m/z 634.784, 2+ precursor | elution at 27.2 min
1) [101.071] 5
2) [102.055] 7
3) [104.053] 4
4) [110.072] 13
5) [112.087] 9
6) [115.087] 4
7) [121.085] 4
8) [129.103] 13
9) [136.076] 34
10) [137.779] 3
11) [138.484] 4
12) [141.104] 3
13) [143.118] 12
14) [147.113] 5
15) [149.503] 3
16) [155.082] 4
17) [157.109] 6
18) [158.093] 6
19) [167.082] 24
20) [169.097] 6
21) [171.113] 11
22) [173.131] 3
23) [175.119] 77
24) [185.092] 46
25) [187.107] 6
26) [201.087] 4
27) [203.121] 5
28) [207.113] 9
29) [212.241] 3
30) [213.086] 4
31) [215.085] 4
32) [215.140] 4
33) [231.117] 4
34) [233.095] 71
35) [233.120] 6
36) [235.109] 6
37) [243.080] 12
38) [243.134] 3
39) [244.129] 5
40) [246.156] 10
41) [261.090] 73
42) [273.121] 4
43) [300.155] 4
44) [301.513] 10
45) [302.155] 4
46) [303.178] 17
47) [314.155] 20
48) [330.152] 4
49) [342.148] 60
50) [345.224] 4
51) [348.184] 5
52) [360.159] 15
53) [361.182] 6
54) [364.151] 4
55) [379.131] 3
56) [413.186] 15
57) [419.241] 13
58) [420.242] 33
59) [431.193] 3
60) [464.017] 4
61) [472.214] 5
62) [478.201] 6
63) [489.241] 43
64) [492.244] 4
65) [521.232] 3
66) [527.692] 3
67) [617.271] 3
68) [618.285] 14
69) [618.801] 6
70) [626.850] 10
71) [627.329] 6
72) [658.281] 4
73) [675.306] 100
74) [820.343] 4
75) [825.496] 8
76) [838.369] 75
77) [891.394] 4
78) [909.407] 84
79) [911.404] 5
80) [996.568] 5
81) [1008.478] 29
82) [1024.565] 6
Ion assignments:
  175.119 y1
  361.182 y3
  489.241 y5
  618.285 y6
  675.306 y7
  838.369 y8
  909.407 y9
  1008.478 y10
  261.090 b2
  360.159 b3
  431.193 b4
  157.109 y1-H2O
  158.093 y1-NH3
  273.121 y2-NH3
  472.214 y5-NH3
  658.281 y7-NH3
  891.394 y9-H2O
  243.080 b2-H2O
  342.148 b3-H2O
  413.186 b4-H2O
  102.055 a1
  233.095 a2
  143.118 internal VA-CO
  171.113 internal VA
  203.121 internal MV-CO
  207.113 internal AY-CO
  231.117 internal MV
  235.109 internal AY
  302.155 internal MVA
  104.053 Imm-M
  112.087 Imm-R-NH3
  136.076 Imm-Y
Assignment: EMVAYGEGAADR
ID confidence: confident
Calculated monoisotopic mass: 1267.5503 Da
Bonds covered: 8 of 11
Neutral mass: 1267.553 Da

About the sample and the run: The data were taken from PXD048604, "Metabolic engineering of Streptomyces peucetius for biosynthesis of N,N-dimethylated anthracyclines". The sample derives from Streptomyces peucetius subsp. caesius. Proteins were subjected to digestion with trypsin. Acquisition: HCD on Q Exactive HF.